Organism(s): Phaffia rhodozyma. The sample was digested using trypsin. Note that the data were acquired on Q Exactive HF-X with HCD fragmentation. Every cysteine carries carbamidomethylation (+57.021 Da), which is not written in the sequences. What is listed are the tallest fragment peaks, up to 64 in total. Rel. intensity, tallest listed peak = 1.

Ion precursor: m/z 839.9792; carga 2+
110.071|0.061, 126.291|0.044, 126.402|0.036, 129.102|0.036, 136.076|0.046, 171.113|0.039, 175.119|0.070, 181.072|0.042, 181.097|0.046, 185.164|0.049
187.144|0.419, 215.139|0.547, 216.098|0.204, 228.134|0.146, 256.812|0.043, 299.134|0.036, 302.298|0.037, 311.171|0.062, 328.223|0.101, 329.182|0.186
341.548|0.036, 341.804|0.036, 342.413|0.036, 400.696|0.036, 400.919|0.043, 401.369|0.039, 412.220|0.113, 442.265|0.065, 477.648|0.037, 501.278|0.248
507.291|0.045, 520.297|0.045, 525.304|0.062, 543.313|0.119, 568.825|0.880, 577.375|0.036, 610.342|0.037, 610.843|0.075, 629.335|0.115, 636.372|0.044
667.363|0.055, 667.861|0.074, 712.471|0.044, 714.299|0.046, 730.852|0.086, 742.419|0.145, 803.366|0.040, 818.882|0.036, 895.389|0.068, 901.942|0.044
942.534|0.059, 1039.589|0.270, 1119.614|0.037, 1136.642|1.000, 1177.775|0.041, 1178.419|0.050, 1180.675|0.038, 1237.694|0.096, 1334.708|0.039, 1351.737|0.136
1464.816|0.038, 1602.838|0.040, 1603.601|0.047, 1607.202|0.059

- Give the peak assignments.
  y10 = 1136.642, y10²⁺ = 568.825, b2 = 215.139, a2 = 187.144, y9 = 1039.589, y4 = 501.278, int(NT) = 216.098, int(INT) = 329.182, int(IN) = 228.134, y6 = 742.419, y12 = 1351.737, b5 = 543.313, y5 = 629.335, b3 = 328.223, y11 = 1237.694, y12-NH3²⁺ = 667.861, y1 = 175.119, b4 = 442.265, b5-H2O = 525.304, int(INT-H2O) = 311.171, y8 = 942.534, y12-H2O²⁺ = 667.363, y9²⁺ = 520.297, int(PPTVIQ) = 636.372, y12-NH3 = 1334.708, y13 = 1464.816, y10-NH3 = 1119.614, y11-H2O²⁺ = 610.342

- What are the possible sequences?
  TIINTPPTVIQPTQR, secure, 99%

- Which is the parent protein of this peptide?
  Signaling protein RIC-8/synembryn (Regulates neurotransmitter secretion) (A0A0F7SMN6), residues 29 to 43.

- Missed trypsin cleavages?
  No site was missed.

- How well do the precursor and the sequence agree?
  Using the theoretical m/z of 839.9780, one obtains an error of +1.5 ppm.

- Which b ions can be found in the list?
  b2, b3, b4 and b5.